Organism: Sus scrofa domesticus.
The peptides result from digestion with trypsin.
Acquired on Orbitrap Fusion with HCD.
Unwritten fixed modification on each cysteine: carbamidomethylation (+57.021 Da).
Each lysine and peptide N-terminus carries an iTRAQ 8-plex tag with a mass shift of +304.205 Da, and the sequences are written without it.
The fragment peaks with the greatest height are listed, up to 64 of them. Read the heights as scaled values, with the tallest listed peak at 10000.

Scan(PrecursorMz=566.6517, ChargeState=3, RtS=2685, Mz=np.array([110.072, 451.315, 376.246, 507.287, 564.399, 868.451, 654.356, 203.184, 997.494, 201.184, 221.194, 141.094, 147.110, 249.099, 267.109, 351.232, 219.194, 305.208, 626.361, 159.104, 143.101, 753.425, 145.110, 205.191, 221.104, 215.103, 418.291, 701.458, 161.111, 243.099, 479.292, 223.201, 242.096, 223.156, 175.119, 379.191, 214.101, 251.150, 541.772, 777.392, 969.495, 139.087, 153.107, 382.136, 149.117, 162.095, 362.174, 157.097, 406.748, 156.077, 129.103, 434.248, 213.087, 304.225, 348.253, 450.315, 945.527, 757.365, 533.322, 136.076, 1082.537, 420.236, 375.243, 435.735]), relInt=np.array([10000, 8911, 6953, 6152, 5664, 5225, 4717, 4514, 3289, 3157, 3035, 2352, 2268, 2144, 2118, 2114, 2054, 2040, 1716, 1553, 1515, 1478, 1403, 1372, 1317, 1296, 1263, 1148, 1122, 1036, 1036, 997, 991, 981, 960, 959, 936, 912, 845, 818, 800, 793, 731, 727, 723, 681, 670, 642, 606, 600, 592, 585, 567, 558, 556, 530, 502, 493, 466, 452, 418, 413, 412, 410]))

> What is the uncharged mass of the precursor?
The neutral mass is 1696.933 Da, from (m/z − 1.00728) × 3.

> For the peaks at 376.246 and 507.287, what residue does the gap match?
With a residue mass of 131.040, methionine (M) matches the gap of 131.041.

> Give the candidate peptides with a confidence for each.
AMFVDEHLK (99%)

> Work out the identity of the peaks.
immonium H at 110.07, internal VD at 215.10, internal HL-CO at 223.16, internal EH-H2O at 249.10, internal HL at 251.15, internal EH at 267.11, a1 at 348.25, y3++ at 351.23, b1 at 376.25, internal DEH at 382.14, y4-H2O++ at 406.75, y1 at 451.32, a2 at 479.29, b2 at 507.29, y2 at 564.40, a3 at 626.36, b3 at 654.36, y3 at 701.46, b4 at 753.43, b5 at 868.45, y5 at 945.53, a6 at 969.50, b6 at 997.49

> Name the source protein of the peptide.
Serpin domain-containing protein (LOC100156325, A0A287BH21), residues 193 to 201; number of other genes with the same peptide: 9.

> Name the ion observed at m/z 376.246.
m/z 376.246 is labelled b1, which refers to the first residue (A), charge 1+.

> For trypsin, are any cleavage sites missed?
None were missed.